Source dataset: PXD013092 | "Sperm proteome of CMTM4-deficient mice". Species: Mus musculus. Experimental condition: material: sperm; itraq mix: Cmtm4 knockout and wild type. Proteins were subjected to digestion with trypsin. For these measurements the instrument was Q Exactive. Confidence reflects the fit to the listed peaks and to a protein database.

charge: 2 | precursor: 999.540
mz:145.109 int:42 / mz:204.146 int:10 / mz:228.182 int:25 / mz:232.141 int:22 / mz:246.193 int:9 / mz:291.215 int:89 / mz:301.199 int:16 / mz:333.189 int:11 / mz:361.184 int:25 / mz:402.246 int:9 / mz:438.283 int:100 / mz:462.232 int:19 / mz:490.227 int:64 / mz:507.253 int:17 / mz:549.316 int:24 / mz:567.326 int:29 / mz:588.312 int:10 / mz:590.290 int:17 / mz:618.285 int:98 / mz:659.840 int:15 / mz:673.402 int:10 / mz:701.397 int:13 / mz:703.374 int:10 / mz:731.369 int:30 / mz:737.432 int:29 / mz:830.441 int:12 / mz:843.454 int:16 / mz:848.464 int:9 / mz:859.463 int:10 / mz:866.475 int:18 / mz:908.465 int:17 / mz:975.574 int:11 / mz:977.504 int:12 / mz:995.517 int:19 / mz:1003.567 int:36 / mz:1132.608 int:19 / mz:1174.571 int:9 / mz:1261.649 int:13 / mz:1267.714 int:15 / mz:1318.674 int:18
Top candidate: [iTRAQ4plex]-SEEQLK[iTRAQ4plex]EEGIEFK[iTRAQ4plex]
Estimated confidence: very strong
Mods: an iTRAQ 4-plex tag on the N-terminus, an iTRAQ 4-plex tag on K6 and an iTRAQ 4-plex tag on K13 | Chemical formula: C80[13C]9H144N19[15N]3O29 | Theoretical neutral mass: 1997.0683 Da | Explained intensity: 84% | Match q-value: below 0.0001 | Source protein: Dihydrolipoyl dehydrogenase, mitochondrial (Dld, O08749) | Taxon: Mus musculus | Stretches of unproven order: none
Identified fragments: 438.283 y2, 618.285 b4, 291.215 y1, 490.227 b3, 145.109 tag ion, 1003.567 b6, 731.369 b5, 737.432 y5, 567.326 y3, 361.184 b2, 549.316 y3-H2O, 232.141 b1, 995.517 y7, 462.232 a3, 1132.608 b7, 866.475 y6, 1318.674 b9, 590.290 a4, 1267.714 y8, 659.840 b9 2+, 1261.649 b8, 977.504 y7-H2O, 975.574 a6, 333.189 a2, 204.146 a1, 588.312 internal K[iTRAQ4plex]EEG, 703.374 a5, 402.246 internal K[iTRAQ4plex]E, 848.464 y6-H2O